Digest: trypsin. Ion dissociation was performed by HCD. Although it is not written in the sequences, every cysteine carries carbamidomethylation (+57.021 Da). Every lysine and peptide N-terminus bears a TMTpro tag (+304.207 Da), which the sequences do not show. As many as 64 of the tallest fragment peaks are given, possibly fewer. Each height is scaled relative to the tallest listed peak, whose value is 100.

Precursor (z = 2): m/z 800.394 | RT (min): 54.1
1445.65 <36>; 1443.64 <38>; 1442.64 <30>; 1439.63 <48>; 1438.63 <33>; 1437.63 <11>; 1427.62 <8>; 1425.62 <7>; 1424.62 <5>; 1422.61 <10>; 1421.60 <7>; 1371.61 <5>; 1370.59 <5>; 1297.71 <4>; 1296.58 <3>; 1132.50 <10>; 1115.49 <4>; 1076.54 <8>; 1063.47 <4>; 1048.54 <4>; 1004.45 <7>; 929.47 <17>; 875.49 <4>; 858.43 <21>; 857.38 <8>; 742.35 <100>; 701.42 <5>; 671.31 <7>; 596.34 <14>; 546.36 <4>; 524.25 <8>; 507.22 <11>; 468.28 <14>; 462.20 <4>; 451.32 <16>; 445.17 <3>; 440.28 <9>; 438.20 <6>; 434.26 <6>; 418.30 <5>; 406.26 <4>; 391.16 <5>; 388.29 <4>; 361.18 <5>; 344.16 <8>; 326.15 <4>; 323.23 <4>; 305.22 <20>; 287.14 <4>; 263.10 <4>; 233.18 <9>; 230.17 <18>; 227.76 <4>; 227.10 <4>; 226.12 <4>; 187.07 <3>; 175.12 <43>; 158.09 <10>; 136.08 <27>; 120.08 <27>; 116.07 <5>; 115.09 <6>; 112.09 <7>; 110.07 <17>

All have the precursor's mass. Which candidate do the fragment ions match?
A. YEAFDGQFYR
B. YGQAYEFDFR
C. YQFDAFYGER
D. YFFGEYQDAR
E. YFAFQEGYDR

Candidate C. For the b and y ions, the match counts are 3 for A, 3 for B, 13 for C, 4 for D and 3 for E.

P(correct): 99%
Interpreted peaks: 112.09 (Imm-R-NH3), 120.08 (Imm-F), 136.08 (Imm-Y), 158.09 (y1-NH3), 175.12 (y1), 187.07 (internal DA), 263.10 (internal FD), 287.14 (y2-NH3), 305.22 (tag ion), 344.16 (y3-NH3), 361.18 (y3), 391.16 (internal QFD), 440.28 (a1), 462.20 (internal QFDA), 468.28 (b1), 507.22 (y4-NH3), 524.25 (y4), 596.34 (b2), 671.31 (y5), 742.35 (y6), 857.38 (y7), 858.43 (b4), 929.47 (b5), 1004.45 (y8), 1048.54 (a6), 1076.54 (b6), 1115.49 (y9-NH3), 1132.50 (y9)